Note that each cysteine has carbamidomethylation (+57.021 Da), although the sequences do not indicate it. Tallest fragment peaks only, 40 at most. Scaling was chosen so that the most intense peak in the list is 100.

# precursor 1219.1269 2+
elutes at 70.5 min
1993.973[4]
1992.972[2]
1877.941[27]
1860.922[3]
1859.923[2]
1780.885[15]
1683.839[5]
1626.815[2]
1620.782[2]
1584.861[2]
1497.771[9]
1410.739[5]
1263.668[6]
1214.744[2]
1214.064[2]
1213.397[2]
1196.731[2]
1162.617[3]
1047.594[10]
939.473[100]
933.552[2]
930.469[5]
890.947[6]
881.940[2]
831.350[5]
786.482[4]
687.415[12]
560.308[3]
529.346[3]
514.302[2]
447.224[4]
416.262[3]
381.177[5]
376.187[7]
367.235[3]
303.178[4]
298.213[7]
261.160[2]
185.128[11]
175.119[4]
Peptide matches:
#1 IALFDPPGESFTDNFVGTLIQR | almost certain
PTMs: none
Elemental formula: C112H169N27O34
Calculated monoisotopic mass: 2436.2325 Da
Precursor mass error: +2.8 ppm
Cleavages seen: 19 of 21
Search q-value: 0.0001
Protein's organism: Synechocystis sp.
Neutral mass: 2436.239 Da
Order not shown by the fragments: I1-A2, G17-T18
Peak assignments:
ion	m/z
y1 +R	175.119
y2 +Q	303.178
y3 +I	416.262
y4 +L	529.346
y6 +GT	687.415
y7 +V	786.482
y8 +F	933.552
y9 +N	1047.594
y10 +D	1162.617
y11 +T	1263.668
y12 +F	1410.739
y13 +S	1497.771
y14 +E	1626.815
y15 +G	1683.839
y16 +P	1780.885
y16^2+	890.947
y17 +P	1877.941
y17^2+	939.473
y18 +D	1992.972
b2 +IA	185.128
b3 +L	298.213
b5 +FD	560.308
y16-H2O^2+	881.940
y17-H2O	1859.923
y17-NH3	1860.922
y17-H2O^2+	930.469
internal LF	261.160
internal LFD	376.187
internal PPGE	381.177
internal ALFD	447.224
y18 M+1	1993.973

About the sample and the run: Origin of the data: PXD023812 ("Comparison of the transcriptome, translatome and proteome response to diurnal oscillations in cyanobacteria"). Organism: Synechocystis sp. PCC 6803 substr. GT-I. The sample: strain: PCC 6803 substrain GT-I; material: cells; medium: BG-11; setting: turbidostat photobioreactor, artificial day-night light regime, 7% CO2. For digestion, trypsin was used. Instrument = Q Exactive HF; fragmentation = HCD.